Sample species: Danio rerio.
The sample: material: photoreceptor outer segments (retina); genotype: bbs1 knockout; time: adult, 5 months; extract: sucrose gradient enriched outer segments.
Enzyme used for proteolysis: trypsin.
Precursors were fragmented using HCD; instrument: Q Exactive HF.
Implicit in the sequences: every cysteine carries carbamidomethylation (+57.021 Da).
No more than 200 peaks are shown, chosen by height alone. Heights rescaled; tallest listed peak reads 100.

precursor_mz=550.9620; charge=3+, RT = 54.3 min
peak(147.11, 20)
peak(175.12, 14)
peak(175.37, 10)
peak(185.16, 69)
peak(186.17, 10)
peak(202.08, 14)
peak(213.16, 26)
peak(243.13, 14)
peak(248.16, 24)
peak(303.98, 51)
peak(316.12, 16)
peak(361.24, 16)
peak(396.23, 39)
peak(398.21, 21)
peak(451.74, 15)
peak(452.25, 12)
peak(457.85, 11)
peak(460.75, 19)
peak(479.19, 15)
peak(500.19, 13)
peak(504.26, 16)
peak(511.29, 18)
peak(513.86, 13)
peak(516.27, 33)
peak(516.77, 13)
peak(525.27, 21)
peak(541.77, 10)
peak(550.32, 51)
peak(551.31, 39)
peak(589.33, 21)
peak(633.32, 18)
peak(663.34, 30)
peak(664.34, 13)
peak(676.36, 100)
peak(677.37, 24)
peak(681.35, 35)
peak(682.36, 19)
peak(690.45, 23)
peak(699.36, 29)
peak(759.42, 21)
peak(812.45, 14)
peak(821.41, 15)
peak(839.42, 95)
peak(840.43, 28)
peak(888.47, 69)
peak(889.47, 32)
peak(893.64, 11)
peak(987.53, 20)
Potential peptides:
1. LPTQASTLYSNNITK (almost certain, 99%)
Modifications: none
Error: +1.0 ppm
Intensity explained: 38%
Bonds covered: 8 of 14
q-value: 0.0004
Observed mass: 1649.864 Da
Stretches of unproven order: L1-A5, S6-T7
Fragment ions:
147.11 y1
248.16 y2
361.24 y3
589.33 y5
676.36 y6
839.42 y7
511.29 b5
699.36 b7
812.45 b8
821.41 y7-H2O
681.35 b7-H2O
316.12 internal-SNN
677.37 y6 isotope
682.36 b7-H2O isotope
840.43 y7 isotope